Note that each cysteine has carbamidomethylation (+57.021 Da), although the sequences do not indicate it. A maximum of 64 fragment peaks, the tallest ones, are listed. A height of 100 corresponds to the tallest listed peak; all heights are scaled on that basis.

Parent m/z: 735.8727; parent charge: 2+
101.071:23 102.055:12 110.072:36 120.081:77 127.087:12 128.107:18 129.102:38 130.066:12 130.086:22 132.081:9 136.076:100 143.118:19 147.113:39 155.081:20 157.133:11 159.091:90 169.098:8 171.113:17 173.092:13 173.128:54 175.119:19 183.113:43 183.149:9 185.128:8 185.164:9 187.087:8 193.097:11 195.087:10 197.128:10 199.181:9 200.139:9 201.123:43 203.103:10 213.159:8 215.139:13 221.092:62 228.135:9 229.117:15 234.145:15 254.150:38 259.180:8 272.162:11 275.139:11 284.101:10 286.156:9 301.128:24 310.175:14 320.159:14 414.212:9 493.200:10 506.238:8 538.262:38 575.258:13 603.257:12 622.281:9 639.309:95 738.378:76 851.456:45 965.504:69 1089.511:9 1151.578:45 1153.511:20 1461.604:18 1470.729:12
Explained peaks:
147.113 y1 +K
310.175 y2 +Y
538.262 y5 +GGN
639.309 y6 +T
738.378 y7 +V
851.456 y8 +L
965.504 y9 +N
1151.578 y10 +W
221.092 b2 +YG
320.159 b3 +V
506.238 b4 +W
129.102 y1-H2O
130.086 y1-NH3
622.281 y6-NH3
603.257 b5-NH3
193.097 a2
1470.729 precursor
173.128 VT-CO internal
183.113 VT-H2O internal
185.164 LV-CO internal
200.139 NL-CO internal
201.123 VT internal
213.159 LV internal
228.135 NL internal
286.156 VW internal
301.128 WN internal
414.212 WNL internal
136.076 Imm-Y
159.091 Imm-W
Top hit: YGVWNLVTGGNYK
Match confidence: 0.99
Chemical formula: C69H99N17O19; Theoretical neutral mass: 1469.7303 Da; Protein: Titin isoform X1 (ttn.2, A0AC58GHF7); Position in protein: 14254-14266; Organism: Danio rerio; Residues whose order the peaks leave open: Y1-G2, G9-N11

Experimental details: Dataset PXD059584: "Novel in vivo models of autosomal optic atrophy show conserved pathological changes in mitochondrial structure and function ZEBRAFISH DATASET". Biological source: Danio rerio. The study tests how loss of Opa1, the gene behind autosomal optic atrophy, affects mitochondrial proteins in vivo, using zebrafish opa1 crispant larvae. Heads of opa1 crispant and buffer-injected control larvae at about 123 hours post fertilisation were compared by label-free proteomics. Sample conditions: material: larval heads. enzyme=trypsin. MS/MS acquired on Q Exactive. Processing: isotope clusters collapsed and converted to charge 1; other peaks left as measured.